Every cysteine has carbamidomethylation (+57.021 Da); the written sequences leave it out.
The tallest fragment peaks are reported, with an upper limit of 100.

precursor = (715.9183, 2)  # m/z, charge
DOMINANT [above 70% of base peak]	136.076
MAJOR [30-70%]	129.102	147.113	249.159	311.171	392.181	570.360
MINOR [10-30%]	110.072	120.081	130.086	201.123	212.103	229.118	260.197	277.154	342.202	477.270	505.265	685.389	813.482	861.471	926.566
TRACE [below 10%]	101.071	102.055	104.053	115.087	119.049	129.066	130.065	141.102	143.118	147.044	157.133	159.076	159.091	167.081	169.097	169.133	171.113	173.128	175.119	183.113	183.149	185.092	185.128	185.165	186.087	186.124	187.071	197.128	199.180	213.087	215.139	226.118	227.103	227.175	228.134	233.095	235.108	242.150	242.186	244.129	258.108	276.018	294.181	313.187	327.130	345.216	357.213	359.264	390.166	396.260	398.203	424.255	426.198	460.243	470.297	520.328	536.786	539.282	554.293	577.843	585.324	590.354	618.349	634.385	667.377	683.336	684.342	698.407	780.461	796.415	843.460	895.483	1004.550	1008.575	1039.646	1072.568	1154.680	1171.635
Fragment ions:
y1+ +K 147.113
y2+ +I 260.197
y3+ +V 359.264
y5+ +PN 570.360
y6+ +D 685.389
y7+ +K 813.482
y8+ +L 926.566
y9+ +L 1039.646
y9++ 520.328
y10+ +D 1154.680
y10++ 577.843
y11++ +L 634.385
b2+ +YL 277.154
b3+ +D 392.181
b4+ +L 505.265
b5+ +L 618.349
b7+ +KD 861.471
b9+ +PN 1072.568
b9++ 536.786
b10+ +V 1171.635
y1-H2O+ 129.102
y1-NH3+ 130.086
y2-H2O+ 242.186
y6-H2O+ 667.377
b7-H2O+ 843.460
a2+ 249.159
a4+ 477.270
a5+ 590.354
internal-DP-CO 185.092
internal-LL-CO 199.180
internal-LD-CO 201.123
internal-PN 212.103
internal-DP 213.087
internal-LL 227.175
internal-LD 229.118
internal-KD 244.129
internal-PNV 311.171
internal-DPN 327.130
internal-LDL 342.202
internal-LKD 357.213
internal-PNVI 424.255
internal-DPNV 426.198
internal-DLLK 470.297
immonium Y 136.076
Best match: YLDLLKDPNVIK
Posterior probability: 99%
Mods: none
Molecular formula: C67H111N15O19
Theoretical neutral mass: 1429.8181 Da
Intensity explained: 76%
Bond coverage: 10 of 11
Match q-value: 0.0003
Neutral mass: 1429.822 Da

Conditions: Digestion: trypsin. MS instrument: Q Exactive | fragmentation: HCD.